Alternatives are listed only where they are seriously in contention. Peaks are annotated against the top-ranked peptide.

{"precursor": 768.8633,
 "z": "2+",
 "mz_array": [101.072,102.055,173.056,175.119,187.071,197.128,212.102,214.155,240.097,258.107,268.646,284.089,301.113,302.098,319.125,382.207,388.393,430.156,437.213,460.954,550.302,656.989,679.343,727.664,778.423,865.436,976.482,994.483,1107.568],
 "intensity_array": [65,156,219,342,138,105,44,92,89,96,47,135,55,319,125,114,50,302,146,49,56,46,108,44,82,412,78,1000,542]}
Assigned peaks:
y1	175.119
y3	437.213
y4	550.302
y5	679.343
y7	865.436
y8	994.483
y9	1107.568
b2	173.056
b3	302.098
b4	430.156
y8-H2O	976.482
b3-H2O	284.089
int. GE	187.071
int. EQ-H2O	240.097
int. EQ	258.107
immonium Q	101.072
immonium E	102.055
Top hit: DGEQIESVEIFDR, 0.99
Monoisotopic mass: 1535.7104 Da
Intensity explained: 83%
Bonds covered: 9 of 12
Protein's organism: Bacillus subtilis
Neutral mass: 1535.712 Da

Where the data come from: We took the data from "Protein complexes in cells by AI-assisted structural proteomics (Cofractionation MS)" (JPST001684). Material from Bacillus subtilis subsp. subtilis str. 168 was analysed. Experimental condition: strain: 168. The protein sample was treated with trypsin for digestion. Measurements were performed with Q Exactive as the instrument.